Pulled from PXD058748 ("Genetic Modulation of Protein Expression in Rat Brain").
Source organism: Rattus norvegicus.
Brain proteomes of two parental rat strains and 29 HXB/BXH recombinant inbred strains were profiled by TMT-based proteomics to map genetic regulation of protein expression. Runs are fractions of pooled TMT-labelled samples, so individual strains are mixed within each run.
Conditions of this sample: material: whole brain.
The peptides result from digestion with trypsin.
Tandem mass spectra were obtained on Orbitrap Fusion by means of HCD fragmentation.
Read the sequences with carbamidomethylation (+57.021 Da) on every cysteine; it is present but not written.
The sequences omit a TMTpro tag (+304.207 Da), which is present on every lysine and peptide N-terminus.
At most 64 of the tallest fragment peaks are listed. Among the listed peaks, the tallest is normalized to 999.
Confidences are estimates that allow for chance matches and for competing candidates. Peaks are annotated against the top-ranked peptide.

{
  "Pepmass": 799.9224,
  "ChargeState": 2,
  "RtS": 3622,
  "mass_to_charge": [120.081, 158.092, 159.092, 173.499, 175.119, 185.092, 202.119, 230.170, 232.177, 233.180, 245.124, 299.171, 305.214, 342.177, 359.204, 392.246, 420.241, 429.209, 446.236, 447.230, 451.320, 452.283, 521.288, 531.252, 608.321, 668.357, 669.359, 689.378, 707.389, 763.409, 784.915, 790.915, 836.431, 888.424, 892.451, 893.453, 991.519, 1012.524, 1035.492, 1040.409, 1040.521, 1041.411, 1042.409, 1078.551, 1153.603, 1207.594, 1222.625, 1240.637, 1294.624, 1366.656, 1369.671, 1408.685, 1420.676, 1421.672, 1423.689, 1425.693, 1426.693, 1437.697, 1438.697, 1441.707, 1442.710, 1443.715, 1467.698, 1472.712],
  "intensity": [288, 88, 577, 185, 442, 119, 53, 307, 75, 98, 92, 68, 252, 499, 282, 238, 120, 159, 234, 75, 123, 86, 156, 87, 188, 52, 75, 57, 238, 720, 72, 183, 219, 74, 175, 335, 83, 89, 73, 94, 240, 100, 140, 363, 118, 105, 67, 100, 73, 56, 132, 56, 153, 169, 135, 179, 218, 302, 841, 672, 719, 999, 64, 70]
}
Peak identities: 120.081 F immonium, 158.092 y(1)-17, 175.119 y(1), 185.092 int. SP, 245.124 y(2)-17, 305.214 tag ion, 342.177 y(3)-17, 359.204 y(3), 392.246 b(1), 429.209 y(4)-17, 446.236 y(4), 521.288 b(2), 608.321 b(3), 689.378 b(4)-18, 707.389 b(4), 763.409 y(7), 790.915 parent-18^2, 836.431 b(5), 892.451 y(8), 893.453 b(6), 991.519 y(9), 1012.524 a(7), 1040.521 b(7), 1078.551 y(10), 1153.603 b(8), 1207.594 y(11), 1222.625 b(9)-18, 1240.637 b(9)
ID: SESVEGFLSPSR (0.99)
Modified residues: only the fixed ones
Elemental formula: C63[13C]7H112N16[15N]2O24
Precursor mass error: +1.9 ppm
Bonds covered: 10 of 11
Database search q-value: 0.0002
Organism: Rattus norvegicus
Order not shown by the fragments: P10-S11